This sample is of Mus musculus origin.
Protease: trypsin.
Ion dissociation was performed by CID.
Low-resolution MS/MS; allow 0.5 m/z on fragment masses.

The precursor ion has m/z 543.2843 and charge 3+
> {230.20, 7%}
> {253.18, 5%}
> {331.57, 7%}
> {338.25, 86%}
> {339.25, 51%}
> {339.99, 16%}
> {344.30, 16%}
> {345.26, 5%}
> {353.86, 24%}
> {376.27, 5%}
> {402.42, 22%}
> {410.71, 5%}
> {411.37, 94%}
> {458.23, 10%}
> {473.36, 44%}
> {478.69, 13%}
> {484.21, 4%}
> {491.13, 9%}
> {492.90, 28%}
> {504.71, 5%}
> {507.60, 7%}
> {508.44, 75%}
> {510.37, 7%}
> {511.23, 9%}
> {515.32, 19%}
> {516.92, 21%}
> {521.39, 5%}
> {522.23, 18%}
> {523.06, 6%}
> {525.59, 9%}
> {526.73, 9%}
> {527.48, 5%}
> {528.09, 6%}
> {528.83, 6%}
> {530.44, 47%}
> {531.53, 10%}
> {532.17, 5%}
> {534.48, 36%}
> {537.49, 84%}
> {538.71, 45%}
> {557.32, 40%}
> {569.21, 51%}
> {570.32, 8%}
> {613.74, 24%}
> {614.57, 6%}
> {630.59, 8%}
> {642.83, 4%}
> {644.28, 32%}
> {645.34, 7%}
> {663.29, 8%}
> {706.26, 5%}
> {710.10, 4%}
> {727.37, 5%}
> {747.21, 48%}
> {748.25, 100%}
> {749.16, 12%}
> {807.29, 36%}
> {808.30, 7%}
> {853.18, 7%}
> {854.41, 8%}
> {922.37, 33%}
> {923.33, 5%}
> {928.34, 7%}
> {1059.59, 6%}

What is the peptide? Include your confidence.
1. [+229.1629]-NPQHDYELVQR | 99%

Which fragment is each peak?
b5++ at 411.37; precursor-H2O+++ at 537.49; b3 at 569.21; y8++ at 530.44; b7++ at 557.32; y6 at 807.29; y7 at 922.37; y5 at 644.28; b6++ at 492.90; b4++ or y8+++ at 353.86; b8++ at 613.74; b5-H2O++ or y3 at 402.42; y4 at 515.32; b1 at 344.30; b3 13C at 570.32; b9++ at 663.29; y5 13C at 645.34; y6 13C at 808.30; y8 at 1059.59; b10++ at 727.37; y7 13C at 923.33; b4 at 706.26; y10++ at 642.83